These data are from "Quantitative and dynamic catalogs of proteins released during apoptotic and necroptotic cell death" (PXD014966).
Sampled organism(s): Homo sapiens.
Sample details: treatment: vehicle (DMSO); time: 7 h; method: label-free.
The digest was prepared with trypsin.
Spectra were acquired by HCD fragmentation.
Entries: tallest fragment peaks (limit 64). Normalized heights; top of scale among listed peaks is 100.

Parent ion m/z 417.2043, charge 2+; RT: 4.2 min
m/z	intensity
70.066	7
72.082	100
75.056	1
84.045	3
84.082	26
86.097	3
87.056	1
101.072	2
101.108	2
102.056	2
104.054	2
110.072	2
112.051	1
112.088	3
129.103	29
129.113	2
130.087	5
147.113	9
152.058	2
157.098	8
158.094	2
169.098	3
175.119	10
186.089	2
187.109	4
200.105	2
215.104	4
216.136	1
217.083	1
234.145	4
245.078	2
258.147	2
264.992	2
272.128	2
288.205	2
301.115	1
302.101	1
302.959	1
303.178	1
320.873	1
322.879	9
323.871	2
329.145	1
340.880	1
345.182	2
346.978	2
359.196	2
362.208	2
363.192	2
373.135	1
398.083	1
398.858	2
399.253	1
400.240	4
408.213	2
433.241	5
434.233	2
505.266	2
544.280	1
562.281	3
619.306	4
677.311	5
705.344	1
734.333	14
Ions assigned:
y1 147.113
y3 363.192
y5 505.266
y6 619.306
y7 734.333
b2 215.104
b3 329.145
y1-H2O 129.103
y1-NH3 130.087
y2-H2O 258.147
y3-H2O 345.182
a2 187.109
int. NA-CO 158.094
int. NA 186.089
int. SE 217.083
int. DNA 301.115
imm(V) 72.082
imm(E-H2O) 84.045
imm(K-NH3) 84.082
imm(N) 87.056
imm(K) 101.108
imm(E) 102.056
Best hit: VDNAASEK, probability 0.98
Modified residues: none
Molecular formula: C33H56N10O15
Monoisotopic mass: 832.3927 Da
Cleavages seen: 5 of 7
Residues whose order the peaks leave open: S6-E7